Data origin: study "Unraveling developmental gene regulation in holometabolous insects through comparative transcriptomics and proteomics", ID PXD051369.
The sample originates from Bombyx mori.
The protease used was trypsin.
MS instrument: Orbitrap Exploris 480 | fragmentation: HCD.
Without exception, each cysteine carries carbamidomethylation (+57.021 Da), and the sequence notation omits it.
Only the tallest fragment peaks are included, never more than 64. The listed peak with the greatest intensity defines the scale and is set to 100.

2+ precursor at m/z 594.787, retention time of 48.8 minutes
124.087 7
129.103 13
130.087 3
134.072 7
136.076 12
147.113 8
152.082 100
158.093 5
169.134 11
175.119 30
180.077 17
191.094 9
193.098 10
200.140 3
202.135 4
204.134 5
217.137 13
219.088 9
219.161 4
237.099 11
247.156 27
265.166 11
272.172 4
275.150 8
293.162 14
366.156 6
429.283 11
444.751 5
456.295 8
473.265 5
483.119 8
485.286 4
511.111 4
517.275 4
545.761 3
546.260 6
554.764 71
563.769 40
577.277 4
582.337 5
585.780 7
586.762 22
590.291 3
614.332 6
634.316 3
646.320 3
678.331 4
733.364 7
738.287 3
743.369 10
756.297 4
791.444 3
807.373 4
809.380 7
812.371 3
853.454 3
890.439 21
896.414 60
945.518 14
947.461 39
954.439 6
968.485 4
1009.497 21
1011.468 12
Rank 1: (+42.01)-HLSYENVER (prob. 0.80)
Ion assignments: 175.119 y1, 517.275 y4, 646.320 y5, 809.380 y6, 896.414 y7, 1009.497 y8, 180.077 b1, 293.162 b2, 158.093 y1-17, 275.150 b2-18, 152.082 a1, 265.166 a2, 585.780 prec-18^2, 136.076 immonium Y